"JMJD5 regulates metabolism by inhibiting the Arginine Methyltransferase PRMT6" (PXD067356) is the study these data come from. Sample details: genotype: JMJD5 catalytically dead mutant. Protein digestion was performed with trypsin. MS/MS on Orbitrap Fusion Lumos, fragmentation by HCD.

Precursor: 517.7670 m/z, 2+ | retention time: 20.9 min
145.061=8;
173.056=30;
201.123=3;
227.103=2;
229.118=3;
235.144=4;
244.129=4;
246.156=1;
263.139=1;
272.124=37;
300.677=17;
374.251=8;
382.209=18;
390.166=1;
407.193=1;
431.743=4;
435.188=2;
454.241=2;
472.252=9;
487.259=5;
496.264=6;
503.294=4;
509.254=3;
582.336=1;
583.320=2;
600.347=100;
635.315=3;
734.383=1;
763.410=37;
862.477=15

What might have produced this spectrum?
[Carbamyl]-EVYPEARK
Probability correct: 90%

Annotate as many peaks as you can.
  145.061 a1
  173.056 b1
  227.103 PE internal
  235.144 VY-CO internal
  244.129 a2
  263.139 VY internal
  272.124 b2
  300.677 y5 2+
  374.251 y3
  382.209 y6 2+
  390.166 YPE internal
  407.193 a3
  431.743 y7 2+
  435.188 b3
  454.241 PEAR internal
  503.294 y4
  509.254 p-NH3 2+
  582.336 y5-H2O
  583.320 y5-NH3
  600.347 y5
  763.410 y6
  862.477 y7

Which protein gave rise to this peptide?
Histone deacetylase complex subunit SAP18 (SAP18, O00422, Homo sapiens), residues 75 to 82 (other genes whose proteins hold it: 2).

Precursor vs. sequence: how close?
The calculated m/z is 517.7669, so the error is +0.2 ppm.

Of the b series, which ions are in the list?
b1, b2 and b3.